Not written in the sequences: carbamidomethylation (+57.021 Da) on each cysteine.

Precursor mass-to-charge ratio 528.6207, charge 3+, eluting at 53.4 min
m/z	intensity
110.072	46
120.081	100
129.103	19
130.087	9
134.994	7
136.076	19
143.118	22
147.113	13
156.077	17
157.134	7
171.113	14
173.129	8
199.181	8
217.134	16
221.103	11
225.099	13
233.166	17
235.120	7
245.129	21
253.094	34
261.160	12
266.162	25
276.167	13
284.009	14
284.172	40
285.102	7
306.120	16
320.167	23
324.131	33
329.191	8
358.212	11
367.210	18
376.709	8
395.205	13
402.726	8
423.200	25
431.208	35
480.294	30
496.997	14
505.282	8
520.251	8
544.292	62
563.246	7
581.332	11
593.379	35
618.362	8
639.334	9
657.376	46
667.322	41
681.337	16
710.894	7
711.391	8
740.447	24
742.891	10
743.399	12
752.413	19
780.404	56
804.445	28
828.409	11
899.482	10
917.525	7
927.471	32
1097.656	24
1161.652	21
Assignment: VADHPFLFLIM(ox)HK - high
Modifications: oxidation on M11; Formula: C76H114N18O17S; Precursor error: +4.6 ppm; Matched intensity: 84%; Neutral mass: 1582.840 Da; Residues whose order the peaks leave open: D3-H4
Fragment matches:
* 147.11 = y1 +K
* 284.17 = y2 +H
* 431.21 = y3 +M(ox)
* 544.29 = y4 +I
* 657.38 = y5 +L
* 329.19 = y5^2+
* 804.45 = y6 +F
* 402.73 = y6^2+
* 917.53 = y7 +L
* 1161.65 = y9 +PF
* 581.33 = y9^2+
* 742.89 = y12^2+ +ADH
* 171.11 = b2 +VA
* 423.20 = b4 +DH
* 520.25 = b5 +P
* 667.32 = b6 +F
* 780.40 = b7 +L
* 927.47 = b8 +F
* 129.10 = y1-18
* 130.09 = y1-17
* 266.16 = y2-18
* 367.21 = y3-64
* 480.29 = y4-64
* 593.38 = y5-64
* 740.45 = y6-64
* 1097.66 = y9-64
* 710.89 = y12-64^2+
* 143.12 = a2
* 395.21 = a4
* 752.41 = a7
* 899.48 = a8
* 217.13 = int. PF-28
* 225.10 = int. DH-28
* 233.17 = int. FL-28
* 235.12 = int. HP
* 245.13 = int. PF
* 253.09 = int. DH
* 261.16 = int. FL
* 285.10 = int. M(ox)H
* 324.13 = int. ADH
* 358.21 = int. PFL
* 505.28 = int. PFLF
* 618.36 = int. PFLFL
* 110.07 = imm. H
* 120.08 = imm. F
* 711.39 = y12-64^2+ isotope
* 743.40 = y12^2+ isotope

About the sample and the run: The analysed material came from Homo sapiens. Fragmentation mode: HCD.